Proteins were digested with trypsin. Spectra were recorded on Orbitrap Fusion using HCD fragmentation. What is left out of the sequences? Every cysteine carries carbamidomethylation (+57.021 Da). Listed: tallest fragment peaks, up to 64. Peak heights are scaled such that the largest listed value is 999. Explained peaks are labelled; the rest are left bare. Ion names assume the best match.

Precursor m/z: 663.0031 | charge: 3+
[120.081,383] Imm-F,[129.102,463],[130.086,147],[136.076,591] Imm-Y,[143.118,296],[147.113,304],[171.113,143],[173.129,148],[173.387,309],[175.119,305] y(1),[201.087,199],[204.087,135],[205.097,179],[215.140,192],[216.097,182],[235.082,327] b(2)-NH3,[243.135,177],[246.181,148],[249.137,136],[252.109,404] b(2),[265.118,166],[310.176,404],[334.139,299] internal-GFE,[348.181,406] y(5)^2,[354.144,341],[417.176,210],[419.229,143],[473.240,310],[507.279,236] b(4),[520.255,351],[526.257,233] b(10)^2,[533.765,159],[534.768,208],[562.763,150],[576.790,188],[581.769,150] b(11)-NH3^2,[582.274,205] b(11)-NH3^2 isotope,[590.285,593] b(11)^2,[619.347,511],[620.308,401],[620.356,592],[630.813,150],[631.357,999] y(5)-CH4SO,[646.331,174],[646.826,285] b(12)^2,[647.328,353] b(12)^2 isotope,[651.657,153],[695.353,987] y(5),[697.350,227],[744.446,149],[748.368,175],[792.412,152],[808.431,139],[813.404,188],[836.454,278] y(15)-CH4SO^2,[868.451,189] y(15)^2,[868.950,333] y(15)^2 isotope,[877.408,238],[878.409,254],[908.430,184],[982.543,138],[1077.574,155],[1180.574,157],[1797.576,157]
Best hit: NHVRPGFEGGQLPLYM[+15.9949]R (prob. 90%)
Formula: C88H135N27O24S | Precursor mass error: -1.0 ppm | Bonds covered: 6 of 16 | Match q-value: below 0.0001 | Neutral mass: 1985.987 Da